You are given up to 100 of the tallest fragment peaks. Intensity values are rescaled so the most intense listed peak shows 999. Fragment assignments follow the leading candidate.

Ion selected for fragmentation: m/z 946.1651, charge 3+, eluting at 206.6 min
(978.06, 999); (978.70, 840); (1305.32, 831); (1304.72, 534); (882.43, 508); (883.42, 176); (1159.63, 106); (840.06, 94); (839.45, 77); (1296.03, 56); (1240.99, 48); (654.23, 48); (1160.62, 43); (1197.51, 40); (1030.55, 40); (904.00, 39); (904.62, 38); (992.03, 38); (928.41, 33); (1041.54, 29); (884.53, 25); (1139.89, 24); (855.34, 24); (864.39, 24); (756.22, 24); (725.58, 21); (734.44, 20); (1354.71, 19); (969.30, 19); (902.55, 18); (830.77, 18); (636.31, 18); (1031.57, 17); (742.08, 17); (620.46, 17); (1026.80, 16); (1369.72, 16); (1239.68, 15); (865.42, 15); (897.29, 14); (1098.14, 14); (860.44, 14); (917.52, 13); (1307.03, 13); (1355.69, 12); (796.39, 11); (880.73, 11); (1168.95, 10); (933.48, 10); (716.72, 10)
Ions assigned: 978.06 is b14++ | 1304.72 is b20++ | 882.43 is y8 | 883.42 is y8 isotope | 1159.63 is b9 | 839.45 is y13++ | 1240.99 is b19++ | 1160.62 is b9 isotope | 1030.55 is b8 | 904.00 is y14++ | 1139.89 is b17++ | 864.39 is y8-H2O | 725.58 is y11-H2O++ | 734.44 is y11++ | 1031.57 is b8 isotope | 865.42 is y8-H2O isotope
Likeliest peptide: [+229.1629]-GLTDEDGLEPIIDK[+229.1629]PPEDSQPL
Est. probability: 0.99
Mods: a TMT 6/10/11-plex tag on the N-terminus and a TMT 6/10/11-plex tag on K14
Bonds covered: 7 of 21
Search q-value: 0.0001
Source protein: Inter-alpha-trypsin inhibitor heavy chain H1 (Itih1, B2RYM3)
Position in protein: 607-628
Organism: Rattus norvegicus

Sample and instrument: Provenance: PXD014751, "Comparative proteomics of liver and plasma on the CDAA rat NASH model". Taxonomy: Rattus norvegicus. Conditions of this sample: strain: Han Wistar (RjHan:WI); time: 12 weeks on diet; diet: CDAA and CSAA animals mixed in one TMT plex. Digested with trypsin. Spectra from Orbitrap Fusion Lumos, fragmentation method CID. Fragment tolerance: 0.5 m/z.